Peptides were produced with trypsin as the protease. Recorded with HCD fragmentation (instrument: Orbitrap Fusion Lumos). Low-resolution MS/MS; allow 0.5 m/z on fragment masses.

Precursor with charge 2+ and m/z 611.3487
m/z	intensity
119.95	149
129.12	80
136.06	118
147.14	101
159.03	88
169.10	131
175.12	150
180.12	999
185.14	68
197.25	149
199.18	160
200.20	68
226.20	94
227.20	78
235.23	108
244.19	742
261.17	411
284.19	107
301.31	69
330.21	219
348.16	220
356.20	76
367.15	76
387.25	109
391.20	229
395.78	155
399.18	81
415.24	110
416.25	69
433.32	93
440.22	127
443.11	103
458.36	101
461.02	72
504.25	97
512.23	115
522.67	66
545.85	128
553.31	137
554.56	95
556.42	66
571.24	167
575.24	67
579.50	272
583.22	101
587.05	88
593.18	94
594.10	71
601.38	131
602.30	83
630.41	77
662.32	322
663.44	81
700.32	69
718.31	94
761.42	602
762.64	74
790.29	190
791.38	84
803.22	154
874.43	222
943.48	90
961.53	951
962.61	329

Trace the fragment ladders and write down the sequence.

The precursor is at m/z 611.3487, its charge is 2+, and its neutral mass is 1220.683 Da.

The y-ion series, read from the C-terminus, with a start of 19.018 (water plus a proton):
y1 147.14: +128.12 = K/Q
y2 244.19: +97.05 = P
y3 391.20: +147.01 = F
y4 504.25: +113.05 = L/I
y5 575.24: +70.99 = A
y6 662.32: +87.08 = S
y7 761.42: +99.10 = V
y8 874.43: +113.01 = L/I
y9 961.53: +87.10 = S
Interval from the last y ion to the full peptide (MH+): 260.16 = a gap that fits E + M, or F + L/I, or L/I + M(+15.99), or P + Y (order open)

Take a proton (1.007) as the start and read the b series from the N-terminus:
b2 261.17: +260.16 = a gap that fits E + M, or F + L/I, or L/I + M(+15.99), or P + Y (order open)
b3 348.16: +86.99 = S
b? 718.31: +370.15 = a gap of unknown composition

These singly charged ions give only part of the sequence: <260.16>SLVSALFP(K/Q). Read L as L or I.

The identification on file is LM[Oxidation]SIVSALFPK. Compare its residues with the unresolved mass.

260.16 Da is LM[Oxidation], whose residues add up to 260.119.
Total: 1220.684 Da calculated, 1220.683 Da from the precursor.

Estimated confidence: near certain, 99%
Peak assignments: 147.14 is y1, 244.19 is y2, 391.20 is y3, 504.25 is y4, 575.24 is y5, 662.32 is y6, 761.42 is y7, 874.43 is y8, 961.53 is y9, 261.17 is b2, 348.16 is b3, 718.31 is b7, 129.12 is y1-H2O, 226.20 is y2-H2O, 330.21 is b3-H2O, 443.11 is b4-H2O, 700.32 is b7-H2O, 119.95 is Imm-F, 663.44 is y6 13C, 962.61 is y9 13C